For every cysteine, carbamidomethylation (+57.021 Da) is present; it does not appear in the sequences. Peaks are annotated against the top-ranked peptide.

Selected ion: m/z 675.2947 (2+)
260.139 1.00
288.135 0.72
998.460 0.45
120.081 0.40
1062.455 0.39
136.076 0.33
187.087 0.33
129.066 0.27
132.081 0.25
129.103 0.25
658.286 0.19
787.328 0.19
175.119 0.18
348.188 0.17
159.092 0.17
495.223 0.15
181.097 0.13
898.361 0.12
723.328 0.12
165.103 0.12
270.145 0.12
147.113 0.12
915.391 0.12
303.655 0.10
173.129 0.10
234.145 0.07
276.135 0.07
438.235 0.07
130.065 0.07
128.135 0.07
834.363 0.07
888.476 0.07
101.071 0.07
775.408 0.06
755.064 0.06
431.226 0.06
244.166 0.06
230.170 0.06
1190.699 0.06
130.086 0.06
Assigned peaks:
147.113: y1
234.145: y2
348.188: y3
495.223: y4
658.286: y5
787.328: y6
915.391: y7
1062.455: y8
288.135: b2
129.103: y1-H2O
130.086: y1-NH3
431.226: y4-CH4SO
723.328: y6-CH4SO
898.361: y7-NH3
998.460: y8-CH4SO
260.139: a2
276.135: int FQ
101.071: imm(Q)
120.081: imm(F)
136.076: imm(Y)
159.092: imm(W)
Best hit: TWFQEYM(ox)NSK
P(correct): 0.99
Other candidates: none close
Mods: oxidation on M7 | Theoretical neutral mass: 1348.5758 Da | Precursor error: -0.7 ppm | Explained intensity: 70% | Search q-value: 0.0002 | Precursor neutral mass: 1348.575 Da | Order not fixed by the main ion series: T1-W2

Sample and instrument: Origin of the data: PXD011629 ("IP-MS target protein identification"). Recorded for this sample: material: SDS-PAGE gel band of immunoprecipitate; treatment: immunoprecipitation with monoclonal antibody; extract: antibody pull-down, in-gel digest. Proteins were digested with trypsin. The technique used to fragment the peptides was HCD.